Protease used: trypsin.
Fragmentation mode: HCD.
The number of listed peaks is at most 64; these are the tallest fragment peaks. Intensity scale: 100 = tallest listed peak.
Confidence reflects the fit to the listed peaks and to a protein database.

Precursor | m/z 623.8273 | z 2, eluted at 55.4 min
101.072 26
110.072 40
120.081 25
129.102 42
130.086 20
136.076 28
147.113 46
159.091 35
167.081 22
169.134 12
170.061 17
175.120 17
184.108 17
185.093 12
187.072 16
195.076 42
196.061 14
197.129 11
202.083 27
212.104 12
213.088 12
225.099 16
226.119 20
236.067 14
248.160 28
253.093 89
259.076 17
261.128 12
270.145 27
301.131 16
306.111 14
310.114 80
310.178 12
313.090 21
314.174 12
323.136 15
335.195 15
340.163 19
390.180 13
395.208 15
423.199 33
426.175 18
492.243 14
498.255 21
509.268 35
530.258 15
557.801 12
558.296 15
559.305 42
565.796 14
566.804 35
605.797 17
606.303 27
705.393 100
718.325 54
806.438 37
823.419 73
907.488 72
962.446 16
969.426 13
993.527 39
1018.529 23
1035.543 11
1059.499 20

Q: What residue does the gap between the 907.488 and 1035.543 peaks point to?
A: Here the gap is 128.055, a match for glutamine (Q) with its residue mass of 128.059.

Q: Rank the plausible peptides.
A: NPQTTPVNFTK, probability 99%

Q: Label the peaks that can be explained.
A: 101.072 is imm(Q) | 120.081 is imm(F) | 129.102 is y1-H2O | 130.086 is y1-NH3 | 147.113 is y1 | 184.108 is a2 | 195.076 is b2-NH3 | 212.104 is b2 | 248.160 is y2 | 323.136 is b3-NH3 | 340.163 is b3 | 395.208 is y7-NH3++ | 423.199 is b4-H2O | 492.243 is y4-NH3 | 509.268 is y4 | 557.801 is y10-H2O++ | 558.296 is y10-NH3++ | 566.804 is y10++ | 705.393 is y6 | 806.438 is y7 | 907.488 is y8 | 1018.529 is y9-NH3 | 1035.543 is y9
Likely co-fragmented peptide: DHGLPVEYSTK [z=2] - 253.093 is b2 | 310.114 is b3 | 335.195 is y3 | 498.255 is y4 | 823.419 is y7 | 993.527 is y9